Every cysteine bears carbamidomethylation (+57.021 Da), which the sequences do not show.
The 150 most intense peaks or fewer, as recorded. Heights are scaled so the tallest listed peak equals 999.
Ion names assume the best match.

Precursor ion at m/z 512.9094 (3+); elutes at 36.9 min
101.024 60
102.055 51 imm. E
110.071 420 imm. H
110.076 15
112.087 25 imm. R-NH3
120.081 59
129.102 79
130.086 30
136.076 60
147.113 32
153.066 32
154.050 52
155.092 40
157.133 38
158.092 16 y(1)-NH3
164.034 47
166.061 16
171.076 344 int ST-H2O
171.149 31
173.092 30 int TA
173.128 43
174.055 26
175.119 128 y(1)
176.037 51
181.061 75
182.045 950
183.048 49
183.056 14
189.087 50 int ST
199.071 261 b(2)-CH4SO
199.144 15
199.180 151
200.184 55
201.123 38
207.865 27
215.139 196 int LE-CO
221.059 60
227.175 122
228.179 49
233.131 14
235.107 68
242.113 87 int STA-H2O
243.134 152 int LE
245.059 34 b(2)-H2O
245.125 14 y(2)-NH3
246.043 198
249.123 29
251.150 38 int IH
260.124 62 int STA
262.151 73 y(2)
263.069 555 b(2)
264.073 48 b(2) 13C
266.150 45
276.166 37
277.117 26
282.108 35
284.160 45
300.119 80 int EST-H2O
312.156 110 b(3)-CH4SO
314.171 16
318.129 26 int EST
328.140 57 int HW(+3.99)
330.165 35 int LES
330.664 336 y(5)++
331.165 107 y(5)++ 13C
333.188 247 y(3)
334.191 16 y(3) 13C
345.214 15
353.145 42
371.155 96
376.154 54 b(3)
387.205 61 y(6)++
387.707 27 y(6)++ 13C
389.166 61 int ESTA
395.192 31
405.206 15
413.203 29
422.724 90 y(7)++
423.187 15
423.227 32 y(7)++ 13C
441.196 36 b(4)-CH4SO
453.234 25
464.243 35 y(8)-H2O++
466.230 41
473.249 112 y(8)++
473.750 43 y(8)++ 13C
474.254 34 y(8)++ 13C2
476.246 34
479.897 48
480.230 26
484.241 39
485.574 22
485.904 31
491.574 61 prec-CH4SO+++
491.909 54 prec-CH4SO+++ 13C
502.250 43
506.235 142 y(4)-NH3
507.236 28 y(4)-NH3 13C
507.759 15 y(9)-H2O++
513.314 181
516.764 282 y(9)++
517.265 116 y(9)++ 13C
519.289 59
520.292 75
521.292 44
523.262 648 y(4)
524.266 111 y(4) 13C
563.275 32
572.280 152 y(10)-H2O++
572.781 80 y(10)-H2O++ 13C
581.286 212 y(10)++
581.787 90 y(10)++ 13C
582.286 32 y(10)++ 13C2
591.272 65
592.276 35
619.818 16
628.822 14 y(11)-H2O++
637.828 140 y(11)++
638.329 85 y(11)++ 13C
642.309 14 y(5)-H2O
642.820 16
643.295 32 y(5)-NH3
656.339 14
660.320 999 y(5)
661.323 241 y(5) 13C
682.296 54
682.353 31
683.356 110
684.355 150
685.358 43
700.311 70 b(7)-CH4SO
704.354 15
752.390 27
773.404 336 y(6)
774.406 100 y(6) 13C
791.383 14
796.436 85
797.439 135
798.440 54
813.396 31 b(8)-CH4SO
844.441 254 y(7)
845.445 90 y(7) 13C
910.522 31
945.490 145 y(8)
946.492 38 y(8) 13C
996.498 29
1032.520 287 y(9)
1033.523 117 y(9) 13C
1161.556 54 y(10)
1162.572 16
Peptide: DM(+15.99)LESTAIHW(+3.99)ASR (prob. 90%)
Mods: oxidation on M2 and oxidation to kynurenine on W10 | Elemental formula: C64H101N19O23S | Monoisotopic mass: 1535.7038 Da | Precursor error: +1.6 ppm | Bond coverage: 11 of 12 | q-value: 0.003 | Source protein: Ankyrin repeat domain-containing protein 1 (ANKRD1, Q15327) | Residues: 183-195 | Measured neutral mass: 1535.706 Da

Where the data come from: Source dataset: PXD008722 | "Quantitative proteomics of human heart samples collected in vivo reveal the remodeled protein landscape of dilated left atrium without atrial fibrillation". The sample comes from Homo sapiens. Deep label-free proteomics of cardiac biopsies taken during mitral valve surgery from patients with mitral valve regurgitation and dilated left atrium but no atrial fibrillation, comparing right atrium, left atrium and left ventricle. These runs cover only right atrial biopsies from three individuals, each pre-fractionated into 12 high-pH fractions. Sample details: material: right atrium biopsy; clinical group: mitral valve regurgitation; fraction: 6. Cleavage enzyme: trypsin. Acquisition: HCD on Q Exactive.